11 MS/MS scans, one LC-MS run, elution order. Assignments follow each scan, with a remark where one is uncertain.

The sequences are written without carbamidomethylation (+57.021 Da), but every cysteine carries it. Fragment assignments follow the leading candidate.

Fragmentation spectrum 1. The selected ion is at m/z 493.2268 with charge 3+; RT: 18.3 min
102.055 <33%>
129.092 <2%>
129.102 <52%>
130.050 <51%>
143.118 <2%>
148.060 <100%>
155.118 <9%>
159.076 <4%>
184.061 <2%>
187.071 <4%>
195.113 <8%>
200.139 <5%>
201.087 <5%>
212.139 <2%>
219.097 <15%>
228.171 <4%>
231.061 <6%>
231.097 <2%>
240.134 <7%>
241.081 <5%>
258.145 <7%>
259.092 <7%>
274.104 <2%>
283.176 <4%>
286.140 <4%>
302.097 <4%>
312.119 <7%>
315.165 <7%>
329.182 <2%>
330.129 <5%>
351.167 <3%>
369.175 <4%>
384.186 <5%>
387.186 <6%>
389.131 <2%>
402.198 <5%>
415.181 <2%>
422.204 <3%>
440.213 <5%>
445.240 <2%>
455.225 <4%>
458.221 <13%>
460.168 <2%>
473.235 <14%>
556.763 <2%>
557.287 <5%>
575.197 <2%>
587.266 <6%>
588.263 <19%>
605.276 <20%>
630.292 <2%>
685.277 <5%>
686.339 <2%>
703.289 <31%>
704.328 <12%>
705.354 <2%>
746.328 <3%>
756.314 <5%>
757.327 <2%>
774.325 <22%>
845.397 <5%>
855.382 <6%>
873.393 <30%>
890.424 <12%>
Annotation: y(1) +E = 148.06 | y(2) +A = 219.10 | y(5) +KEE = 605.28 | b(2) +KA = 200.14 | b(3) +D = 315.17 | b(4) +S = 402.20 | b(5) +A = 473.24 | b(6) +D = 588.26 | b(7) +D = 703.29 | b(8) +A = 774.33 | b(9) +V = 873.39 | b(12)^2 +KEE = 630.29 | y(1)-H2O = 130.05 | y(2)-H2O = 201.09 | y(3)-H2O = 330.13 | y(5)-H2O = 587.27 | y(6)-H2O = 686.34 | b(4)-H2O = 384.19 | b(5)-H2O = 455.23 | b(7)-H2O = 685.28 | b(8)-H2O = 756.31 | b(9)-H2O = 855.38 | b(11)-H2O^2 = 556.76 | a(5) = 445.24 | a(8) = 746.33 | a(9) = 845.40 | internal-SA = 159.08 | internal-AD = 187.07 | internal-VK = 228.17 | internal-DD = 231.06 | internal-EE-CO = 231.10 | internal-KE-H2O = 240.13 | internal-EE-H2O = 241.08 | internal-KE = 258.15 | internal-EE = 259.09 | internal-ADS = 274.10 | internal-DAV = 286.14 | internal-ADD = 302.10 | internal-KEE-H2O = 369.18 | internal-KEE = 387.19 | internal-DSAD = 389.13 | internal-KEEA = 458.22 | Imm-E = 102.06
Sequence: KADSADDAVKEEAE
Conf.: 0.99
Protein: Large ribosomal subunit protein uL29 (rpmC, A0A4Y4B184)

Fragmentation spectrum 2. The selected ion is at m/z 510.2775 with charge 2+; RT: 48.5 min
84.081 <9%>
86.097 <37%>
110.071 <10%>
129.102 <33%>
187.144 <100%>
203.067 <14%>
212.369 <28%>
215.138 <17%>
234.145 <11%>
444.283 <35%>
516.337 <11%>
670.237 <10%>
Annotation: y(2) +SK = 234.15 | y(4) +PL = 444.28 | b(2) +TL = 215.14 | y(1)-H2O = 129.10 | a(2) = 187.14 | Imm-K-NH3 = 84.08 | Imm-L/I = 86.10
Sequence: TLETMPLSK
Conf.: 0.90
Protein: 2-oxoisovalerate dehydrogenase subunit beta (F6W70_00385, A0A4Y4B4M5)

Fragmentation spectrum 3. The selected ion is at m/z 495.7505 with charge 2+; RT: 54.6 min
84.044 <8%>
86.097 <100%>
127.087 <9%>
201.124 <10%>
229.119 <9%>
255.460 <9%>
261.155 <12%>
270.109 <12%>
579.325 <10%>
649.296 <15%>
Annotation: y(2) +NK = 261.16 | y(5) +CDI = 649.30 | b(2) +LD = 229.12 | a(2) = 201.12 | Imm-L/I = 86.10
Sequence: LDICDINK
Conf.: 0.90

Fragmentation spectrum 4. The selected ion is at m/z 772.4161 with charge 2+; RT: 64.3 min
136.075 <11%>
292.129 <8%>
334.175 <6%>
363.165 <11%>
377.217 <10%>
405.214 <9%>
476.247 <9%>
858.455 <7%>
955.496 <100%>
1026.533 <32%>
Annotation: y(9) = 955.50 | y(10) +A = 1026.53 | b(3) +IGY = 334.18 | b(4) +A = 405.21 | a(4) = 377.22 | internal-GYA = 292.13 | Imm-Y = 136.08
Sequence: IGYAIAPAAVAENQR
Conf.: 0.90
Protein: Aromatic amino acid aminotransferase (hisC, A0AAD3X3M8)

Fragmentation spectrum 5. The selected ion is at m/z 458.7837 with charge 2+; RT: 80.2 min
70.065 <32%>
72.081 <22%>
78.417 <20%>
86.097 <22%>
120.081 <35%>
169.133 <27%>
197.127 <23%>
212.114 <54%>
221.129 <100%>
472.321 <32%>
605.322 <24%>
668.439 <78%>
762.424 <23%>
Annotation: y(4) = 472.32 | y(6) +PV = 668.44 | a(2) = 221.13 | internal-PV-CO = 169.13 | internal-PV = 197.13 | Imm-P = 70.07 | Imm-V = 72.08 | Imm-L/I = 86.10 | Imm-F = 120.08
Sequence: TFPVIALR
Conf.: 0.90

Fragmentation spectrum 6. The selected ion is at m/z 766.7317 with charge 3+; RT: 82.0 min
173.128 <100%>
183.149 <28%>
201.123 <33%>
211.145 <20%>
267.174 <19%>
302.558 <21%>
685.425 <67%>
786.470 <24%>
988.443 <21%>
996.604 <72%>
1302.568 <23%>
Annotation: y(7) = 685.43 | y(8) +T = 786.47 | y(10) +PI = 996.60 | b(2) +TV = 201.12 | b(8) = 988.44 | b(11) +QDA = 1302.57 | a(2) = 173.13 | internal-PI-CO = 183.15 | internal-PI = 211.15
Sequence: TVYAHTEWQDAPITPSVLAAK
Conf.: 0.90

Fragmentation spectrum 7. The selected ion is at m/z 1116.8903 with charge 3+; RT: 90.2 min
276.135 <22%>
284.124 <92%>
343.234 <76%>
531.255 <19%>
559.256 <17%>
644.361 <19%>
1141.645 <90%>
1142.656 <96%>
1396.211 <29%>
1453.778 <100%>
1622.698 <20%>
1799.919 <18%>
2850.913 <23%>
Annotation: y(3) +PVK = 343.23 | y(6) +ATE = 644.36 | y(11) = 1141.65 | y(14) +PNT = 1453.78 | b(3) +AGF = 276.14 | b(6) +PDA = 559.26 | a(6) = 531.26 | internal-PDA = 284.12 | y(11) 13C = 1142.66
Sequence: AGFPDAPLTVDETHVDETPNTPSTVIATEPVK
Conf.: 0.60

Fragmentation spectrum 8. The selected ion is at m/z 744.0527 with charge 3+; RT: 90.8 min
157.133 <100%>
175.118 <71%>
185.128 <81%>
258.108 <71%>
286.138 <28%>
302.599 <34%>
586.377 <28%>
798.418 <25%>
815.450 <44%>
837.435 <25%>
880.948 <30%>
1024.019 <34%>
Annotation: y(1) +R = 175.12 | y(5) = 586.38 | y(8) +GGD = 815.45 | y(16)^2 = 837.44 | y(17)^2 +S = 880.95 | b(2) +IA = 185.13 | y(8)-NH3 = 798.42 | a(2) = 157.13 | internal-AGE = 258.11 | internal-GEV = 286.14
Sequence: IAGEVSSPVDVVFDGGDAALRR
Conf.: 0.90
Protein: Leucine--tRNA ligase (leuS, A0A4Y4B777)

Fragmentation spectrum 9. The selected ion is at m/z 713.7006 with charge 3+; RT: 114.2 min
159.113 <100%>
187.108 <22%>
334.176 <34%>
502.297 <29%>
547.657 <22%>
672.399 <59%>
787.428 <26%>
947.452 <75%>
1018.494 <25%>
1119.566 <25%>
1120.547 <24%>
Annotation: y(3)^2 +GIK = 159.11 | y(5) +AN = 502.30 | y(7) +AV = 672.40 | y(8) +D = 787.43 | y(9) +C = 947.45 | y(10) +A = 1018.49 | b(2) +SV = 187.11 | b(3) +F = 334.18
Sequence: SVFVNVFGGITACDAVANGIK
Conf.: 0.90
Protein: Succinate--CoA ligase [ADP-forming] subunit beta (sucC, A0AAD3X1V0)

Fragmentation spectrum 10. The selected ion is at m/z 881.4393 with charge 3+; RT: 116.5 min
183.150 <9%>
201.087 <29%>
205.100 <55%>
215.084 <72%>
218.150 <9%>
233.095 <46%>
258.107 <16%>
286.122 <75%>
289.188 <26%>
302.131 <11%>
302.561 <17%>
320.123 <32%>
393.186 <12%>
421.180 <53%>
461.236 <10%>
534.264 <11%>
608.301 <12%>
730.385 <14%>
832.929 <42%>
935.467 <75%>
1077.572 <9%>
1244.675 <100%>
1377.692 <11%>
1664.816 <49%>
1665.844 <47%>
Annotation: y(2) +AK = 218.15 | y(3) +A = 289.19 | y(5) +GD = 461.24 | y(6) +F = 608.30 | y(9) +PVM = 935.47 | y(12) +PIV = 1244.68 | y(16)^2 = 832.93 | b(2) +MT = 233.10 | b(2)-H2O = 215.08 | b(3)-H2O = 286.12 | a(2) = 205.10 | internal-AE = 201.09 | internal-AEG = 258.11 | internal-GFD = 320.12 | internal-PGEH = 421.18
Sequence: MTAEGFDLLPGEHPIVPVMFGDAAK
Conf.: 0.90

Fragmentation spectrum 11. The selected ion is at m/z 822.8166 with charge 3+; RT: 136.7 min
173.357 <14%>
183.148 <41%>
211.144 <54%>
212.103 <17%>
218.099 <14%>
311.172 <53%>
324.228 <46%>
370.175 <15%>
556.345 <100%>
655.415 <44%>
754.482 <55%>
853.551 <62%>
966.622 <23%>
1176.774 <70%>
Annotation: y(5) = 556.35 | y(6) +V = 655.42 | y(7) +V = 754.48 | y(8) +V = 853.55 | y(11) +PLL = 1176.77 | b(4)-H2O = 370.18 | internal-PL-CO = 183.15 | internal-PL = 211.14 | internal-PN = 212.10 | internal-VPN = 311.17 | internal-PLL = 324.23
Sequence: TAQSVLAASVAGAYPLLVVVPNVVK
Conf.: 0.90

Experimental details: Source species: Microbacterium sp. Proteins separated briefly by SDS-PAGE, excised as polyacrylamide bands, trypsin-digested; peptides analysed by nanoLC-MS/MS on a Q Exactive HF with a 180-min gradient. Sample details: strain: Viu2A. The proteins underwent trypsin digestion. The experiment used Q Exactive HF as its mass spectrometer.